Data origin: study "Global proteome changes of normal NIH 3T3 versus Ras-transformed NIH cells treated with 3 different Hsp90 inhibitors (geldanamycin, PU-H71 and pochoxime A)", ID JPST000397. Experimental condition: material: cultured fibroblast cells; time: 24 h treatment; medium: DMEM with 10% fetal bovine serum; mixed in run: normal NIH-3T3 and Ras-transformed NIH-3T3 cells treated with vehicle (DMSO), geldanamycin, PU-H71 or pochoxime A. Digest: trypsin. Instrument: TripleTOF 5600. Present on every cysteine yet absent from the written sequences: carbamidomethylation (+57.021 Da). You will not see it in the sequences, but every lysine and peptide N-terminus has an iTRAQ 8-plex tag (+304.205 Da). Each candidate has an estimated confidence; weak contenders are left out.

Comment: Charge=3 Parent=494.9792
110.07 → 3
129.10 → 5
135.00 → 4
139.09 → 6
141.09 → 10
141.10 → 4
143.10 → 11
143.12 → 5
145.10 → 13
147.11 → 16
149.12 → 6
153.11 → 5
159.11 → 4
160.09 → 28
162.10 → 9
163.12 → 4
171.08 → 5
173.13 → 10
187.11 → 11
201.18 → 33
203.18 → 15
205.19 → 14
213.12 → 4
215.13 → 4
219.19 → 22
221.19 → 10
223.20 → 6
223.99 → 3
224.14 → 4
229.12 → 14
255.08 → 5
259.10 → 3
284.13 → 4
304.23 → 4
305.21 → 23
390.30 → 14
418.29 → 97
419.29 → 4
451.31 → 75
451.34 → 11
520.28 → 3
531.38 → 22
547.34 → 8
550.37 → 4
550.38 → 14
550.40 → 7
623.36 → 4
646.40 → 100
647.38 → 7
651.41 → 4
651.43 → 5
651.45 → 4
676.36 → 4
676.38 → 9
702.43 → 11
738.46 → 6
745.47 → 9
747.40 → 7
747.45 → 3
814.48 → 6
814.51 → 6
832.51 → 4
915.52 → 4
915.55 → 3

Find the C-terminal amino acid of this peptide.
Lysine, symbol K.

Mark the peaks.
451.31 -> y1 +K, 550.38 -> y2 +V, 651.43 -> y3 +T, 738.46 -> y4 +S, 418.29 -> b1 +I, 531.38 -> b2 +I, 646.40 -> b3 +D, 745.47 -> b4 +V, 832.51 -> b5 +S, 814.48 -> b5-H2O, 915.55 -> b6-H2O, 390.30 -> a1, 187.11 -> int. VS

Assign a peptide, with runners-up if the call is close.
#1 IIDVSTVK, very strong, 99%